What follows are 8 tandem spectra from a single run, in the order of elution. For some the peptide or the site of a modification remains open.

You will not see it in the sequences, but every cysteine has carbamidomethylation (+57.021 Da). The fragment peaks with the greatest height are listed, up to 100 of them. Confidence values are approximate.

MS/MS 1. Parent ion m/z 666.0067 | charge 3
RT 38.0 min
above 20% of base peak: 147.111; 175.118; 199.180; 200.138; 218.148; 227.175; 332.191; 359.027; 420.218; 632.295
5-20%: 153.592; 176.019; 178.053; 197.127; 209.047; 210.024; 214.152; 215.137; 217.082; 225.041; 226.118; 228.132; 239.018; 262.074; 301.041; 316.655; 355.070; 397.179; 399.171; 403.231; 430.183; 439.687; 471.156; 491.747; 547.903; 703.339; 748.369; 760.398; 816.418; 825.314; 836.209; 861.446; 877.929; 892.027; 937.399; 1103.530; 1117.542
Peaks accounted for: 632.295 -> y6, 175.118 -> y1, 420.218 -> y4, 861.446 -> b8-17, 748.369 -> b7-17, 316.655 -> y6^2+, 1117.542 -> y10, 760.398 -> y7, 214.152 -> a2
Sequence: QLTDHGIIIEDKPDGTSR via the M+1 peak (90%)
Observed mass: 1994.998 Da (M+1 peak) | Residues whose order the peaks leave open: Q1-I8, I9-D11, P13-D14, G15-S17

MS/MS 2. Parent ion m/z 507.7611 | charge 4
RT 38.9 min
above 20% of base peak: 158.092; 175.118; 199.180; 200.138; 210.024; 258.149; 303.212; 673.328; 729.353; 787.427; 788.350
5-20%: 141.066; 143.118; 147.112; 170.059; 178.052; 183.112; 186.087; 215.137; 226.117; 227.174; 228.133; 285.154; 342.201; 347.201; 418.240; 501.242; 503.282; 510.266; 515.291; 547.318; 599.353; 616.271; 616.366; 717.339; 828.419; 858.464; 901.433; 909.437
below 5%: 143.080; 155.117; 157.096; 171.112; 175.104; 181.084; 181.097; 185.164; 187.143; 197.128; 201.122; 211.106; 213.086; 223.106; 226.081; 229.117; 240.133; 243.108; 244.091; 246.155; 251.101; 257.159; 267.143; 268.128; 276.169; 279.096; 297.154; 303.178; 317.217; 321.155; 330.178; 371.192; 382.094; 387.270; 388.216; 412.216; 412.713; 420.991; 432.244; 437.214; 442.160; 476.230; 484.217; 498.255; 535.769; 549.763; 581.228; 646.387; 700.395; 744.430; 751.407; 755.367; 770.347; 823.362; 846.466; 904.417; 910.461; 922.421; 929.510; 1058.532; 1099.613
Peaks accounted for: 303.212 -> y2, 158.092 -> y1-17, 258.149 -> y4^2+, 175.118 -> y1, 515.291 -> y4, 418.240 -> y3, 717.339 -> y6, 276.169 -> b2, 549.763 -> b9^2+, 476.230 -> b8-18^2+, 755.367 -> y13^2+, 929.510 -> y8, 1058.532 -> y9
Sequence: FKELNEAHEVLSDPDKR via the M+1 peak (99%)
Observed mass: 2027.015 Da (M+1 peak) | Residues whose order the peaks leave open: F1-K2, E3-L4, N5-H8, V10-L11, S12-D13

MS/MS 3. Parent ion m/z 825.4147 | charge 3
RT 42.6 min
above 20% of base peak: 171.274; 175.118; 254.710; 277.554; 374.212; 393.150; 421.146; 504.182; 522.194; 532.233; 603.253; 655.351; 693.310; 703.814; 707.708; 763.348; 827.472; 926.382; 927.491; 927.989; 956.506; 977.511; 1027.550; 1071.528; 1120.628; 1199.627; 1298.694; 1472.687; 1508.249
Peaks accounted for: 827.472 -> y7, 1199.627 -> y10, 1071.528 -> y9, 956.506 -> y8, 532.233 -> b10^2+, 393.150 -> a4, 175.118 -> y1, 1298.694 -> y11, 522.194 -> b5, 421.146 -> b4, 926.382 -> b9, 927.989 -> y16^2+ M+1, 1027.550 -> y18^2+, 763.348 -> b8, 603.253 -> b6-18, 504.182 -> b5-18, 927.491 -> y16^2+
Sequence: EN(-nh3)GHTVAAYHLVKDEPAQIKDR (70%)
Observed mass: 2473.222 Da

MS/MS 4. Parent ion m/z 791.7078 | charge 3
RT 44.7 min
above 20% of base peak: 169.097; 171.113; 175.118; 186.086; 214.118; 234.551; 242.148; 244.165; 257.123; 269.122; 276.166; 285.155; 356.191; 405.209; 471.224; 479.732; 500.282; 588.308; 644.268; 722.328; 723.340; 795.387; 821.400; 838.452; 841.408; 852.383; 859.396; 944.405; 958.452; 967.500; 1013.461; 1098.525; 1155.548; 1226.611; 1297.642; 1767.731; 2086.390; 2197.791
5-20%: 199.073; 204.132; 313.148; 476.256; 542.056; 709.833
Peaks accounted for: 722.328 -> y6, 821.400 -> y7, 242.148 -> b3, 276.166 -> y2, 175.118 -> y1, 958.452 -> y8, 944.405 -> b9, 479.732 -> y8^2+, 405.209 -> y3, 471.224 -> y8-17^2+
Sequence: AGIASEYHDIAGTQHVTTDETR via the M+1 peak (90%)
Observed mass: 2372.102 Da (M+1 peak) | Residues whose order the peaks leave open: A1-I3, A4-D9, I10-Q14, T17-D19

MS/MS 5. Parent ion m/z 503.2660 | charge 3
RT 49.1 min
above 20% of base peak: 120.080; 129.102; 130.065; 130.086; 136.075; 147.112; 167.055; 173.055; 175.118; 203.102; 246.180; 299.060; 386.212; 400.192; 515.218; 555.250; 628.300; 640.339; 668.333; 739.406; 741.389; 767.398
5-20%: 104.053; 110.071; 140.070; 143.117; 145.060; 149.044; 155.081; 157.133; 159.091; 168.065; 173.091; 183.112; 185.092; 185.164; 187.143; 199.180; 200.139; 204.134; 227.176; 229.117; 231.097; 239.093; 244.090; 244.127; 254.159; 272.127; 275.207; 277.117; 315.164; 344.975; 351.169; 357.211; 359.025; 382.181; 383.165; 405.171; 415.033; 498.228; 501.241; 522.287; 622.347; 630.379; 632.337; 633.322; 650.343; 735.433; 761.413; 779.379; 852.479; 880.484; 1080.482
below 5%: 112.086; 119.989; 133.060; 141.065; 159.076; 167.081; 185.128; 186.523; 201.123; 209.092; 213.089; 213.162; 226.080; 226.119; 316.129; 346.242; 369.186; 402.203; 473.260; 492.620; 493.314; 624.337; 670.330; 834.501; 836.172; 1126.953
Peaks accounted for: 400.192 -> y3, 668.333 -> b6, 515.218 -> y4, 628.300 -> y5, 767.398 -> b7, 741.389 -> y6, 555.250 -> b5, 739.406 -> a7, 640.339 -> a6, 175.118 -> y1, 880.484 -> b8, 498.228 -> b4, 382.181 -> y3-18, 383.165 -> y3-17, 254.159 -> b2, 112.086 -> imm. R-17
Sequence: RPEDGIVLIDQN(-nh3)R (50%); else RPEDGIVLIDQ(-nh3)NR (25%)
Observed mass: 1506.776 Da

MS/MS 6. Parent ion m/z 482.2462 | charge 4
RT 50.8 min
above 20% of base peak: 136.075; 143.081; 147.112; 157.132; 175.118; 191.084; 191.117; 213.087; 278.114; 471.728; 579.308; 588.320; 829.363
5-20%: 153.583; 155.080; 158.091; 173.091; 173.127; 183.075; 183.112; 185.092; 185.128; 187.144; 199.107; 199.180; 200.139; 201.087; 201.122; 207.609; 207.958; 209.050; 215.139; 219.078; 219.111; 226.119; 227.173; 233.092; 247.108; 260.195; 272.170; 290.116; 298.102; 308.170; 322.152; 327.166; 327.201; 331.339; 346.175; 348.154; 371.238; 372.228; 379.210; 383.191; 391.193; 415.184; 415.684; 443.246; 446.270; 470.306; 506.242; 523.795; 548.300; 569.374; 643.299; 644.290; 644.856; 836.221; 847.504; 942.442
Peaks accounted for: 147.112 -> y1, 588.320 -> y10^2+, 579.308 -> y10-18^2+, 191.084 -> a2, 523.795 -> y9^2+, 219.078 -> b2, 290.116 -> b3, 260.195 -> y2, 644.856 -> y11^2+
Sequence: SMAFEAIEAESQKDKLK via the M+1 peak (85%)
Observed mass: 1924.956 Da (M+1 peak) | Residues whose order the peaks leave open: S1-M2, F4-A6, A9-K15

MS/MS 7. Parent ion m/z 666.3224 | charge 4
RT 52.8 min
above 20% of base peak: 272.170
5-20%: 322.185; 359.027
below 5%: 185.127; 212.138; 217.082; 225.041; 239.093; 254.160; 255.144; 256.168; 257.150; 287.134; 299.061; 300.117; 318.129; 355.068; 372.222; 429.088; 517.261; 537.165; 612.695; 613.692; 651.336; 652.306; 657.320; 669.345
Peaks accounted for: -
Sequence: no peptide assigned
Observed mass: 2661.260 Da

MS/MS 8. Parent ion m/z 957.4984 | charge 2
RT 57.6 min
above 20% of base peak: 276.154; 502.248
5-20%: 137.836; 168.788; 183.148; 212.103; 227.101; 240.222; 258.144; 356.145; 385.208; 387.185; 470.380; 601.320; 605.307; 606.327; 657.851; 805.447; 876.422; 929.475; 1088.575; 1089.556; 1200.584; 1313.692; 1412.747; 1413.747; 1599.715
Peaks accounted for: 502.248 -> y4, 276.154 -> y2, 227.101 -> internal PE, 258.144 -> y2-18, 1313.692 -> b13, 1413.747 -> b14 M+1, 601.320 -> y5, 356.145 -> internal PEE, 1412.747 -> b14, 929.475 -> b9, 1200.584 -> b12, 387.185 -> y3-18, 385.208 -> internal IN(deam)GV, 183.148 -> a2, 212.103 -> internal PN
Sequence: LPNPGEAHIN(deam)GVIVPEEK (80%)
Observed mass: 1912.982 Da

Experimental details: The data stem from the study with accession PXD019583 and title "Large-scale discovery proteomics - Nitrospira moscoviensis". The sample derives from Nitrospira moscoviensis. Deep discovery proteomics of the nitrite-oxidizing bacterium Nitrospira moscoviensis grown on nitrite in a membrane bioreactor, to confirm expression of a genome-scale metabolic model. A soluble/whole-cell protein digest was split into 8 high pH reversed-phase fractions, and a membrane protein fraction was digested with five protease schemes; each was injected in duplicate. The sample: run type: fraction series; strain: M-1; genome: NZ_CP011801.1; material: cells; medium: NOB mineral salts medium with nitrite; setting: membrane bioreactor, steady state; extract: soluble protein fraction, high pH reversed-phase fractionated; fraction: high pH fraction 3. The proteins were cleaved with trypsin. Acquisition instrument: Q Exactive.